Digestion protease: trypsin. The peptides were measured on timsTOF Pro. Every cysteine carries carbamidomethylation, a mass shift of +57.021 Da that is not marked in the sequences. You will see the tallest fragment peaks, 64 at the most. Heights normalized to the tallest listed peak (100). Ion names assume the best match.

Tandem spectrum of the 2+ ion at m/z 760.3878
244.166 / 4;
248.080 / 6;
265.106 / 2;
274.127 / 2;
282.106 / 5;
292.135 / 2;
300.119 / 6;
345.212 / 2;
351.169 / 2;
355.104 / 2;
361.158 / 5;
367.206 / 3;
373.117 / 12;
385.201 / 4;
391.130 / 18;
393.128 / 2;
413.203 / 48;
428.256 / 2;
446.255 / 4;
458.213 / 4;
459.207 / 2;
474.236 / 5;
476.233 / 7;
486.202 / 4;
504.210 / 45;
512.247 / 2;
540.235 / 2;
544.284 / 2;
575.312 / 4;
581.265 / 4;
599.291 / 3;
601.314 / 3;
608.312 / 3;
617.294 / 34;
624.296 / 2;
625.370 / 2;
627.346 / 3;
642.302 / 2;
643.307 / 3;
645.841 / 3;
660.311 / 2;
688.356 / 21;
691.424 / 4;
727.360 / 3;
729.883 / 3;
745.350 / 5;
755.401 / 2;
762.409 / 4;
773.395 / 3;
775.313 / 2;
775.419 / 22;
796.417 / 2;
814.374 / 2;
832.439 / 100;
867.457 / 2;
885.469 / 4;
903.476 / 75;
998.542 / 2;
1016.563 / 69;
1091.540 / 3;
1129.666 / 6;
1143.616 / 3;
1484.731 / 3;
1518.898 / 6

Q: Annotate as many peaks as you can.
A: 832.44 (y8); 903.48 (y9); 1016.56 (y10); 504.21 (b4); 617.29 (b5); 775.42 (y7); 391.13 (b3); 373.12 (b3-H2O); 1129.67 (y11); 474.24 (internal SCIL); 745.35 (b7); 486.20 (b4-H2O); 244.17 (y2); 575.31 (y5); 446.26 (y4); 885.47 (y9-H2O); 599.29 (b5-H2O); 814.37 (b8-H2O); 998.54 (y10-H2O); 345.21 (y3); 428.26 (y4-H2O)

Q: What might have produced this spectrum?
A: (ac)-TSCILAGSLETTPK (prob. 99%)

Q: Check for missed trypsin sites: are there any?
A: There are none.

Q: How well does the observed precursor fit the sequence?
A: Against the calculated m/z of 760.3873, the error is +0.7 ppm.

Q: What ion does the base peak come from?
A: What appears at m/z 832.439 is y8, namely the last 8 residues (GSLETTPK), charge 1+.

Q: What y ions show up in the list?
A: y2, y3, y4, y5, y7, y8, y9, y10 and y11.